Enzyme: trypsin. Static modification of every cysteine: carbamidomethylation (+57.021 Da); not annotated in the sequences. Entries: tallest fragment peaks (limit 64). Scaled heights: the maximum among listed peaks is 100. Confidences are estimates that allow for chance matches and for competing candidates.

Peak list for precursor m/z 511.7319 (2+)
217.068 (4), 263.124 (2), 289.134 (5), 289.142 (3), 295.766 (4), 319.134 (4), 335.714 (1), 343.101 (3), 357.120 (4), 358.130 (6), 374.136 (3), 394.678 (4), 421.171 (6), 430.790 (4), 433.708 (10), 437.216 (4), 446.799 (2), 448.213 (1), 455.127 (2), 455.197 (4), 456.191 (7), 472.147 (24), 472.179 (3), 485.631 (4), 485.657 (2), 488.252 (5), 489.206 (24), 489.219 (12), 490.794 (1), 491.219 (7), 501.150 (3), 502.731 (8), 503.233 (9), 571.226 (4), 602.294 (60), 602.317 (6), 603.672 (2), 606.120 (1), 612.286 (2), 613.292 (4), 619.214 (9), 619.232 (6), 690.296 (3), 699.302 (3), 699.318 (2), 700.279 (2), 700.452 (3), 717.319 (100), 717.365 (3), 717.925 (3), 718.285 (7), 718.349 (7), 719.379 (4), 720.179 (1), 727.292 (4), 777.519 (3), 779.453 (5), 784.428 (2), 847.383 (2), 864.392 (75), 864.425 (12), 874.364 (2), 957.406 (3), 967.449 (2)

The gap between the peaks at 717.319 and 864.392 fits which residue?
It works out to 147.073, which fits phenylalanine (F) (residue mass 147.068).

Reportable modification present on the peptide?
Yes. To report: phosphorylation on Y6.

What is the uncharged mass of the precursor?
Neutral mass: 1021.449 Da; formula: (m/z − 1.00728) × 2.

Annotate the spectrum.
internal IY(ph) 357.120, b4+ 421.171, internal IY(ph)V 456.191, internal DIY(ph) 472.147, y3-NH3+ 472.179, y3+ 489.206, prec-H2O++ 502.731, prec-H2O++ iso1 503.233, y4+ 602.294, internal FDIY(ph) 619.214, y5-H2O+ 699.318, y5+ 717.319, y6+ 864.392

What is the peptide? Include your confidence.
GTFDIY(ph)VK
Probability: 95%

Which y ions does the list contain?
y3, y4, y5 and y6.

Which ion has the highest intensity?
Assignment for m/z 717.319: y5+, i.e. the last 5 residues (DIYVK), charge 1+.